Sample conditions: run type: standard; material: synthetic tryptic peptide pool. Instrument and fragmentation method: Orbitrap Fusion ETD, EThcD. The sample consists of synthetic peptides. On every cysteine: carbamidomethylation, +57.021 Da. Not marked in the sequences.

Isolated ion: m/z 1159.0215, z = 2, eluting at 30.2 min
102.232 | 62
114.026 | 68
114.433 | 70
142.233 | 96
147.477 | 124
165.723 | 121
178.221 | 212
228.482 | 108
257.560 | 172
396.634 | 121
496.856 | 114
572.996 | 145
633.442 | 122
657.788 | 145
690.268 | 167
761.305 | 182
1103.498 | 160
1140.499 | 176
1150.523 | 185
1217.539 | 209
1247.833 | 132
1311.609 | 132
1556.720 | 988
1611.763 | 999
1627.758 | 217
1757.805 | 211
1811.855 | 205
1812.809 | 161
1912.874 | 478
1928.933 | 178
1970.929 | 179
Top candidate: MAEGTAEAPLENGGGGDSGAGALER
Probability: 90%
Formula: C92H149N29O39S; Monoisotopic mass: 2316.0288 Da; Precursor error: -0.2 ppm; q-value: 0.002; Observed mass: 2316.028 Da; Order not fixed by the main ion series: M1-G4, A6-E7, P9-E11, G13-R25
Peak identities: 1103.50: y13+, 1217.54: y14+, 1556.72: y17+, 1627.76: y18+, 1928.93: y21+, 1611.76: z18+, 1811.86: z20+, 1912.87: z21+, 690.27: b7+, 761.31: b8+, 1150.52: parent-NH3++